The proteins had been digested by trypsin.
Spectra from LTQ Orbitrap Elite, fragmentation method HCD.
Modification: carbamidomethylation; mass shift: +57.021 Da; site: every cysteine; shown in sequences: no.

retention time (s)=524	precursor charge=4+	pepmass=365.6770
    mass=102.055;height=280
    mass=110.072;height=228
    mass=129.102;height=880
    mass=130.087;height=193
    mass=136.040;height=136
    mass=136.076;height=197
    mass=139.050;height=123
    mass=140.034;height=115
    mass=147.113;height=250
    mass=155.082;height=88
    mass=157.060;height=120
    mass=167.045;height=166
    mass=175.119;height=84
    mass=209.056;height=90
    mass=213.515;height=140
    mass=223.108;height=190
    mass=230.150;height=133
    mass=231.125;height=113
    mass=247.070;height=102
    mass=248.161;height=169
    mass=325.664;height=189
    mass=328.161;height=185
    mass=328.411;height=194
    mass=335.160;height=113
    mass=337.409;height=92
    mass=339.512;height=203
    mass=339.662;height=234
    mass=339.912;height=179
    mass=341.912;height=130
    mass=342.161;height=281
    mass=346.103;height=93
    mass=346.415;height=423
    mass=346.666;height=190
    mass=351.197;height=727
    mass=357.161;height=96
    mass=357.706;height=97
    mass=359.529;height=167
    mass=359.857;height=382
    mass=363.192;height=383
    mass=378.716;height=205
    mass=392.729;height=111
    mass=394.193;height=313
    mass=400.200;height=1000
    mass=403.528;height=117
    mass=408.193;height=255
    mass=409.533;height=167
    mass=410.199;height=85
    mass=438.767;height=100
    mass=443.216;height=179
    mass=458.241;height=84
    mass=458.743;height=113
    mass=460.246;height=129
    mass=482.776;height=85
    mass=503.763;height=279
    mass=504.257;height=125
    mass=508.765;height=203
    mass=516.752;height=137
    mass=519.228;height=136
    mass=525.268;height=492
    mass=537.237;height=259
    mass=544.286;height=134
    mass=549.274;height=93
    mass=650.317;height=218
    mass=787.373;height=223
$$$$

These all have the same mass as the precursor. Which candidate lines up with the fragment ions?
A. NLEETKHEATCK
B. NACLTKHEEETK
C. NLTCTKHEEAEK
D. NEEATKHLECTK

Best fit: D
Matches (b and y ions) = 2 for A, 2 for B, 1 for C and 13 for D.

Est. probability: 99%
Fragment matches: 102.055 E immonium; 110.072 H immonium; 129.102 y1-H2O+; 130.087 y1-NH3+; 147.113 y1+; 230.150 y2-H2O+; 248.161 y2+; 325.664 y5++; 328.161 b6-H2O++; 339.512 y8+++; 363.192 y9+++; 394.193 y6++; 408.193 y3+; 458.241 y7++; 508.765 y8++; 519.228 y4-H2O+; 537.237 y4+; 544.286 y9++; 650.317 y5+; 787.373 y6+